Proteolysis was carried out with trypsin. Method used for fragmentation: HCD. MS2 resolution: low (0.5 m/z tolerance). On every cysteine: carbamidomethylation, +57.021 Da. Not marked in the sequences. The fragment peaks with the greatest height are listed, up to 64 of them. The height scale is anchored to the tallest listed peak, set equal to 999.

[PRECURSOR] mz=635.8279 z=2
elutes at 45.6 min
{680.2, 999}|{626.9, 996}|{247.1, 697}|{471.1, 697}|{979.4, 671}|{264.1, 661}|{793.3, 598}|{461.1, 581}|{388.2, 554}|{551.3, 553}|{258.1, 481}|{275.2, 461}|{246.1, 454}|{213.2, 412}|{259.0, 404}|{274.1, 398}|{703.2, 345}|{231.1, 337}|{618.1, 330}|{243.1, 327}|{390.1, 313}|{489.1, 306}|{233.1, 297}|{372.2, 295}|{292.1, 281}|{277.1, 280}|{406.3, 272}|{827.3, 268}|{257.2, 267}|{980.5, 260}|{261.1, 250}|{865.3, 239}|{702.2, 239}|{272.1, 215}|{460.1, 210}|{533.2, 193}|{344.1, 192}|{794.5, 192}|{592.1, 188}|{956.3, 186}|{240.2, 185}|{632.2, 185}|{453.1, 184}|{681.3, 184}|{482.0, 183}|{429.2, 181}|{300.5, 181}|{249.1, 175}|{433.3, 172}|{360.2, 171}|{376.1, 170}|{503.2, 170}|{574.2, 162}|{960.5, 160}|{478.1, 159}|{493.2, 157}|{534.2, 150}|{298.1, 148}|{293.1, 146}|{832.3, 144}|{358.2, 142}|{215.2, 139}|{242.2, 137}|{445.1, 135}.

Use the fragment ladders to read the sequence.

The precursor at m/z 635.8279 with charge 2+ has a neutral mass of 1269.641 Da.

y ions read from the C-terminal end; the starting point is water plus a proton (19.018):
y2 275.2: +256.2 = a mass that would fit K/Q + K/Q
y3 388.2: +113.0 = L/I
y4 551.3: +163.1 = Y
y5 680.2: +128.9 = E
y6 793.3: +113.1 = L/I
y7 979.4: +186.1 = W
Delta (MH+ - last y): 291.2 = perhaps C(+57.02) + M, or K/Q + Y (order unknown)

Reading the b ions from the N-terminus, with a proton (1.007) as the start:
b2 292.1: +291.1 = perhaps C(+57.02) + M, or K/Q + Y (order unknown)
b3 478.1: +186.0 = W

Together the steps give {291.1}WLEYL{256.2}, with each open stretch written as its mass. Mass does not tell L from I, so L stands for either.

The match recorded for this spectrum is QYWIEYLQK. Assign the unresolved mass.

291.1 Da is QY, whose residues add up to 291.122.
256.2 Da is QK, whose residues add up to 256.154.
Whole peptide: calculated 1269.639 Da, measured 1269.641.

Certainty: 99%
Peak labels: y2 275.2, y3 388.2, y4 551.3, y5 680.2, y6 793.3, y7 979.4, b2 292.1, b3 478.1, y2-18 257.2, b2-18 274.1, b3-18 460.1, b3-17 461.1, b4-17 574.2, b6-18 865.3, a2 264.1, prec-18^2 626.9, y5 isotope 681.3, y6 isotope 794.5, y7 isotope 980.5